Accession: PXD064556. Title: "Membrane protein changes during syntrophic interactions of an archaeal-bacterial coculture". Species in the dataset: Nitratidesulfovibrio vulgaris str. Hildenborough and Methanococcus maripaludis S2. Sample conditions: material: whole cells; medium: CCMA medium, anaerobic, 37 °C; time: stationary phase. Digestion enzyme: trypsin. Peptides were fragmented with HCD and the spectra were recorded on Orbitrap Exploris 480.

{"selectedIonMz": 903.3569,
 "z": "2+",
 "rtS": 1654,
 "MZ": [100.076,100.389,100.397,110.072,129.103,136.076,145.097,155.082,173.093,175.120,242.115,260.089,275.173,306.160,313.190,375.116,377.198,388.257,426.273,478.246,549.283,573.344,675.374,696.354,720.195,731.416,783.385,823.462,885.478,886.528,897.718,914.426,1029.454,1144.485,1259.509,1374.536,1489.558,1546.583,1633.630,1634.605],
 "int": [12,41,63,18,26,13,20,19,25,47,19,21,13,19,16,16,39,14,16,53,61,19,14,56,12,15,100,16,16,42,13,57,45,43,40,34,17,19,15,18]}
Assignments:
* 175.120 = y1 +R
* 306.160 = y2 +M
* 377.198 = y3 +A
* 478.246 = y4 +T
* 549.283 = y5 +A
* 696.354 = y6 +F
* 783.385 = y7 +S
* 914.426 = y8 +M
* 1029.454 = y9 +D
* 1144.485 = y10 +D
* 1259.509 = y11 +D
* 1374.536 = y12 +D
* 1489.558 = y13 +D
* 1546.583 = y14 +G
* 1633.630 = y15 +S
* 173.093 = b2 +AT
* 155.082 = b2-H2O
* 242.115 = b3-H2O
* 145.097 = a2
* 260.089 = SGD internal
* 375.116 = SGDD internal
What it could be:
1. ATSGDDDDDMSFATAMR: 0.99
Mods: none; Calculated mass: 1804.6880 Da; Intensity explained: 66%; Cleavages seen: 15 of 16; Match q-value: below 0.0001; Taxon: Nitratidesulfovibrio vulgaris; Precursor neutral mass: 1804.699 Da